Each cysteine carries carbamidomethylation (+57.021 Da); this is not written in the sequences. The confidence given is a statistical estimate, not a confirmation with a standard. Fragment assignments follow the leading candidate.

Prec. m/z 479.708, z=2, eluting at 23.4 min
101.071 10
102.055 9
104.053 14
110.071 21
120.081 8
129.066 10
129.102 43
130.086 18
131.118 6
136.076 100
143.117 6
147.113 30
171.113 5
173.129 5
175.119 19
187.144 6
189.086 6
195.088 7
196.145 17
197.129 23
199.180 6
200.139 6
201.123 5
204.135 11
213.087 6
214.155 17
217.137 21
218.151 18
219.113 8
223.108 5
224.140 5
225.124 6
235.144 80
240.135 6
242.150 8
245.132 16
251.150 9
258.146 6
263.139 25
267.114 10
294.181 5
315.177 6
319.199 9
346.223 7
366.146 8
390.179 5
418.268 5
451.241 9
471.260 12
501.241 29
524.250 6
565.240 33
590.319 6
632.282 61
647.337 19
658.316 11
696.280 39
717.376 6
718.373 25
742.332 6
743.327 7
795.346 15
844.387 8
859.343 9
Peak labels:
Imm-E: 102.055
Imm-M: 104.053
Imm-Y: 136.076
y1: 175.119
a2: 235.144
b2-H2O: 245.132
b2: 263.139
y3-CH4SO: 315.177
y5-CH4SO: 501.241
y5: 565.240
y6-CH4SO: 632.282
y6: 696.280
y7-CH4SO: 795.346
y7: 859.343
Potential peptides:
#1 VYMGEM[Oxidation]GR [almost certain, 98%]
Modifications: oxidation on M6
Molecular formula: C39H63N11O13S2
Monoisotopic mass: 957.4048 Da
Matched intensity: 46%
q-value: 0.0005
From protein: NADPH--cytochrome P450 reductase (POR, P16435)
Protein positions: 258-265
Neutral mass: 957.401 Da
Residues whose order the peaks leave open: G4-G7

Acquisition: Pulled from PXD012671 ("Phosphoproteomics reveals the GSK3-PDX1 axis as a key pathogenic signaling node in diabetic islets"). Organisms in this study: Homo sapiens and Mus musculus. Experimental condition: material: pancreatic islets. Cleavage enzyme: trypsin. Spectra were recorded on Q Exactive using HCD fragmentation.